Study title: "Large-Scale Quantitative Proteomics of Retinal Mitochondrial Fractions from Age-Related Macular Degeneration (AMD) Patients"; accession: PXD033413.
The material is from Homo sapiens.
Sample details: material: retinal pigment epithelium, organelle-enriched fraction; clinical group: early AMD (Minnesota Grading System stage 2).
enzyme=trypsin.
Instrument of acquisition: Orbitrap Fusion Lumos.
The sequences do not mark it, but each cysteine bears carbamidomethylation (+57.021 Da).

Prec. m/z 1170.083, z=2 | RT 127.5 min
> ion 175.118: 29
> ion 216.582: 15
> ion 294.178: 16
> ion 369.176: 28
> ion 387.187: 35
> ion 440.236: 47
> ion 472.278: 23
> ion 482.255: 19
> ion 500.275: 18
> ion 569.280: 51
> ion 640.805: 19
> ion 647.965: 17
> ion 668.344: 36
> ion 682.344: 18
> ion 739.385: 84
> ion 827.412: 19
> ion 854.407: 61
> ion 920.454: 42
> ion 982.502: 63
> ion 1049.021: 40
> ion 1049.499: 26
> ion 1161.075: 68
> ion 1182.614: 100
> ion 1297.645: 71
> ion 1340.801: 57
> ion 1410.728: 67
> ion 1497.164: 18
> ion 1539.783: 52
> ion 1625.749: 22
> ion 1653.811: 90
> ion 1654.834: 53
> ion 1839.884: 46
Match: EISGLWNELDSLKDAVEHQR
Conf.: high, 99%
PTMs: none | Calculated monoisotopic mass: 2338.1553 Da | Backbone bonds with an ion: 15 of 19 | Protein match: Kinectin (KTN1, Q86UP2) | Taxon: Homo sapiens | Precursor neutral mass: 2338.151 Da | Order not shown by the fragments: E1-I2, S3-G4, S11-L12, H18-Q19
Fragment ions:
> ion 175.118: 29 y1
> ion 216.582: 15 unassigned
> ion 294.178: 16 unassigned
> ion 369.176: 28 b4-18
> ion 387.187: 35 b4
> ion 440.236: 47 y3
> ion 472.278: 23 a5
> ion 482.255: 19 b5-18
> ion 500.275: 18 b5
> ion 569.280: 51 y4
> ion 640.805: 19 y11-17(2+)
> ion 647.965: 17 unassigned
> ion 668.344: 36 y5
> ion 682.344: 18 unassigned
> ion 739.385: 84 y6
> ion 827.412: 19 y14(2+)
> ion 854.407: 61 y7
> ion 920.454: 42 y15(2+)
> ion 982.502: 63 y8
> ion 1049.021: 40 y18(2+)
> ion 1049.499: 26 unassigned
> ion 1161.075: 68 precursor-18(2+)
> ion 1182.614: 100 y10
> ion 1297.645: 71 y11
> ion 1340.801: 57 unassigned
> ion 1410.728: 67 y12
> ion 1497.164: 18 unassigned
> ion 1539.783: 52 y13
> ion 1625.749: 22 unassigned
> ion 1653.811: 90 y14
> ion 1654.834: 53 unassigned
> ion 1839.884: 46 y15